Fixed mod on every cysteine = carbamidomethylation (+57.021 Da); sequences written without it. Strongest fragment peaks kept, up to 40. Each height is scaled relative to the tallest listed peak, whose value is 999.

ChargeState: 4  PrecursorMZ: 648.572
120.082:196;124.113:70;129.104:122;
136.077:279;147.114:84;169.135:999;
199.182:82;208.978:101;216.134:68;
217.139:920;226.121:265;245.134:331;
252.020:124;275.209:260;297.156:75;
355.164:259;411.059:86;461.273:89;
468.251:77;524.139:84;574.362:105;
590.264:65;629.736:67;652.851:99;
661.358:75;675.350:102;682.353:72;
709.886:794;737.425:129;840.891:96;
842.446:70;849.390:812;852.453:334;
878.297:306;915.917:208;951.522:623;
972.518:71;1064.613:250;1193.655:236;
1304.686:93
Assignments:
ion	m/z
y1 +K	147.114
y2 +K	275.209
y4 +AD	461.273
y5 +I	574.362
y6 +Y	737.425
y7 +D	852.453
y8 +V	951.522
y9 +I	1064.613
y10 +E	1193.655
y11^2 +Q	661.358
y12^2 +P	709.886
y1-H2O	129.104
y11-NH3	1304.686
y11-NH3^2	652.851
PQE internal	355.164
PQEI internal	468.251
immonium Y	136.077
First choice: PDIDAEKLMCPQEIVDYIADKK, probability 90%
Elemental formula: C113H183N27O38S2
Cleavages seen: 11 of 21
Protein's organism: Homo sapiens
Neutral mass: 2590.259 Da
Order not shown by the fragments: P1-C10, A19-D20

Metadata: The sample under study is from Homo sapiens. Fragmentation type: HCD.